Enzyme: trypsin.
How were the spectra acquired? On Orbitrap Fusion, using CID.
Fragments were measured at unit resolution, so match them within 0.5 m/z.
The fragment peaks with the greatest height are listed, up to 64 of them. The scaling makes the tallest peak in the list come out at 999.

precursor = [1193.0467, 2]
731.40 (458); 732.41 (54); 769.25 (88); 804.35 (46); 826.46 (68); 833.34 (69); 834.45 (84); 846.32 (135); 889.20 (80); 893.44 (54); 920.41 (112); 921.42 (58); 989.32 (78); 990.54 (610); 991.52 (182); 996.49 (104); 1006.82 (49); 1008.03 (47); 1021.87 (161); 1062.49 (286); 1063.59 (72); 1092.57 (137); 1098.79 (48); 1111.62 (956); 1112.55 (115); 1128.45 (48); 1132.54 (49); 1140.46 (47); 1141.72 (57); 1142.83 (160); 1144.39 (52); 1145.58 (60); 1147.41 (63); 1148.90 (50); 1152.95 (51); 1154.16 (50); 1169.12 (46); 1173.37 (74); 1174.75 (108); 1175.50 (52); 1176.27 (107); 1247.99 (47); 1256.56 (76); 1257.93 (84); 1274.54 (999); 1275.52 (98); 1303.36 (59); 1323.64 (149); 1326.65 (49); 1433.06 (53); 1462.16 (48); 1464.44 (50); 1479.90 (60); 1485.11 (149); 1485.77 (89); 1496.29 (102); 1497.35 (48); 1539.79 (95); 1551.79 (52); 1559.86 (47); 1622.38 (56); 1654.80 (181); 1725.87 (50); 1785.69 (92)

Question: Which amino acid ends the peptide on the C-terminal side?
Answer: That is arginine (R).

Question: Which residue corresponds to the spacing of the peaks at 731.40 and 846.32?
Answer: The residue matching the gap of 114.92 is aspartate (D), residue mass 115.03.

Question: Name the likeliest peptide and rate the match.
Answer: [+229.1629]-LPC[+57.0215]PEGLDPDTDDAPEVC[+57.0215]R
Assignment confidence: confident

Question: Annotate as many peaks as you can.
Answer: 1274.54 is y11+ | 1111.62 is b8+ | 731.40 is y6+ | 1062.49 is y9+ | 1654.80 is b13+ | 1021.87 is y18++ | 1323.64 is b10+ | 846.32 is y7+ | 1112.55 is b8+ M+1 | 996.49 is b7+ | 1275.52 is y11+ M+1 | 1539.79 is b12+ | 1785.69 is y16+ | 1256.56 is y11-H2O+ | 1063.59 is y9+ M+1 | 826.46 is b5+ | 893.44 is y16++ | 732.41 is y6+ M+1 | 1725.87 is b14+